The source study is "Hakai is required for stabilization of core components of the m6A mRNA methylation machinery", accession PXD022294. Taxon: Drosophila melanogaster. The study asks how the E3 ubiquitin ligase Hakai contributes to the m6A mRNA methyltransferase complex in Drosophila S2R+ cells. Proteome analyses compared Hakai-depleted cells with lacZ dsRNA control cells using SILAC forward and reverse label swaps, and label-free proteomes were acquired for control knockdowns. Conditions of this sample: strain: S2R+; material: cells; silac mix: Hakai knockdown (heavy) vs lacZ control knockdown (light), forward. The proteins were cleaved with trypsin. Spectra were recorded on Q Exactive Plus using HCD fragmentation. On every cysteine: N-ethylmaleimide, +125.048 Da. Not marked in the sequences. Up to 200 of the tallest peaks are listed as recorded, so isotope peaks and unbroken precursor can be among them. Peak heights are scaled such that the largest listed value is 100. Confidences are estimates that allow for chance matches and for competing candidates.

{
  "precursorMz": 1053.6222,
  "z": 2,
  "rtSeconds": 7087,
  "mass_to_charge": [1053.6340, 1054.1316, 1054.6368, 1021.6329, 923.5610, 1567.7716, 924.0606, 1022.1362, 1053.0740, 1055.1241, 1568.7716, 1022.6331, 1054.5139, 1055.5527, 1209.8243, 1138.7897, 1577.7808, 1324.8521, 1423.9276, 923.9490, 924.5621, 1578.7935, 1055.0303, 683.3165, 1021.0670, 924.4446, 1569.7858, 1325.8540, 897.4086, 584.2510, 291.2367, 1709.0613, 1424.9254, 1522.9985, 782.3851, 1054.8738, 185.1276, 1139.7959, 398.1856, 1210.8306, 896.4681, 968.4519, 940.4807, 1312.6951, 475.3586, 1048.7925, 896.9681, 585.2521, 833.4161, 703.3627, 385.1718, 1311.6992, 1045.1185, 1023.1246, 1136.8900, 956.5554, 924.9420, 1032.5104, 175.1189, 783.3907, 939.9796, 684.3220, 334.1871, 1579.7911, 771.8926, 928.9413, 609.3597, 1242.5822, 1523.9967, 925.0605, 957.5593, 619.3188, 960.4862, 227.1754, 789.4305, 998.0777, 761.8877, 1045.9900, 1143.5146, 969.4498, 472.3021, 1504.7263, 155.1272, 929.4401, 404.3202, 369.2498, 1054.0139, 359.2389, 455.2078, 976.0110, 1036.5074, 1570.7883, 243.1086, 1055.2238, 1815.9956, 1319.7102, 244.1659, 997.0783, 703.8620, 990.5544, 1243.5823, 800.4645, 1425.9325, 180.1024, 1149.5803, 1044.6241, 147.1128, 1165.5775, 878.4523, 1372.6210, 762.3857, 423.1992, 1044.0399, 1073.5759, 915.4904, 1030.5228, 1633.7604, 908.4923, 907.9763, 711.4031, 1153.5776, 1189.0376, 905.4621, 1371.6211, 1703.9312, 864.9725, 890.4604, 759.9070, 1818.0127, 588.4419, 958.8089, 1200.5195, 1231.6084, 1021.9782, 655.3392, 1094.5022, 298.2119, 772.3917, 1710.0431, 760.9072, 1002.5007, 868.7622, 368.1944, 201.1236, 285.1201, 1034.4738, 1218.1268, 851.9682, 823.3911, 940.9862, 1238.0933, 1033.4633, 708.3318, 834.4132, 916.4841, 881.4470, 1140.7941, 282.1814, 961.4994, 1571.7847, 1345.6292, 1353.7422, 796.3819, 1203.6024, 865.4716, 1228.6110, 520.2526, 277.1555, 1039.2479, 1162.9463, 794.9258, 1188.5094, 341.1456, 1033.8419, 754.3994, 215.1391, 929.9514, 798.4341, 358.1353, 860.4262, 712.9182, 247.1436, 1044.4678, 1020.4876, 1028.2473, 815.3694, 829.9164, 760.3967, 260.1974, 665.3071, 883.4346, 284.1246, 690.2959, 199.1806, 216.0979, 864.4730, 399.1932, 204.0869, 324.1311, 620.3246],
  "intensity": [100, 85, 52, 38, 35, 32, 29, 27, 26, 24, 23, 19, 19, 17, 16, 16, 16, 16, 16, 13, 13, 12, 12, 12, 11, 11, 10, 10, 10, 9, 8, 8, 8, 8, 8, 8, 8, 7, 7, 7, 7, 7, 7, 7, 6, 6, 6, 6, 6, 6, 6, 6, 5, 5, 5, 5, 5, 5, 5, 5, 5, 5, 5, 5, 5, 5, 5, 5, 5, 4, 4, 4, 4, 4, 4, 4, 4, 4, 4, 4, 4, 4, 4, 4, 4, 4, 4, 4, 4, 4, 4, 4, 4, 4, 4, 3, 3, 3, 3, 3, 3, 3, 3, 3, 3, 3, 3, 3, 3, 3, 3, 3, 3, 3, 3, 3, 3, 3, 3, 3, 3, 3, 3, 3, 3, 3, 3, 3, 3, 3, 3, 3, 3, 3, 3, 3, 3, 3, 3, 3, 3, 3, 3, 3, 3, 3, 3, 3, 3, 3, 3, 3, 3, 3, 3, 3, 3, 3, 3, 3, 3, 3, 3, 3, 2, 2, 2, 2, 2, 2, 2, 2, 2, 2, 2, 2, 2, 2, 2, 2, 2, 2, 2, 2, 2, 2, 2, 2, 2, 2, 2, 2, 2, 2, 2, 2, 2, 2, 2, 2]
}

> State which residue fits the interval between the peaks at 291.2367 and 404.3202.
The spacing comes out at 113.0835. That corresponds to leucine or isoleucine (L/I), residue mass 113.0841.

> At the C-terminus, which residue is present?
Lysine, symbol K.

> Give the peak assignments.
155.1272 -> y1 +K(+8), 291.2367 -> y2 +K(+8), 404.3202 -> y3 +I, 475.3586 -> y4 +A, 588.4419 -> y5 +L, 1138.7897 -> y10, 1209.8243 -> y11 +A, 1324.8521 -> y12 +D, 1423.9276 -> y13 +V, 1522.9985 -> y14 +V, 1709.0613 -> y16 +GE, 923.5610 -> y17++ +H, 997.0783 -> y18++ +M(ox), 398.1856 -> b3 +IM(ox)H, 455.2078 -> b4 +G, 584.2510 -> b5 +E, 683.3165 -> b6 +V, 782.3851 -> b7 +V, 897.4086 -> b8 +D, 968.4519 -> b9 +A, 703.3627 -> b13++, 759.9070 -> b14++ +I, 851.9682 -> b16++ +LA, 1815.9956 -> b17 +I, 334.1871 -> b3-CH4SO, 520.2526 -> b5-CH4SO, 619.3188 -> b6-CH4SO, 665.3071 -> b6-H2O, 833.4161 -> b8-CH4SO, 1044.6241 -> precursor-H2O++, 1045.1185 -> precursor-NH3++, 284.1246 -> DAP internal, 298.2119 -> ILA internal, 324.1311 -> HGE internal, 423.1992 -> HGEV internal, 585.2521 -> b5 13C, 620.3246 -> b6-CH4SO 13C, 684.3220 -> b6 13C, 703.8620 -> b13++ 13C, 783.3907 -> b7 13C, 834.4132 -> b8-CH4SO 13C, 924.0606 -> y17++ 13C, 924.5621 -> y17++ 13C2, 925.0605 -> y17++ 13C3, 969.4498 -> b9 13C, 1139.7959 -> y10 13C, 1140.7941 -> y10 13C2, 1210.8306 -> y11 13C, 1325.8540 -> y12 13C, 1424.9254 -> y13 13C, 1425.9325 -> y13 13C2, 1523.9967 -> y14 13C

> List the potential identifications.
IM(ox)HGEVVDAPVLQILAIK(+8)K(+8)
Certainty: 0.99
Next best: nothing close

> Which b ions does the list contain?
b3, b4, b5, b6, b7, b8, b9, b13, b14, b16 and b17.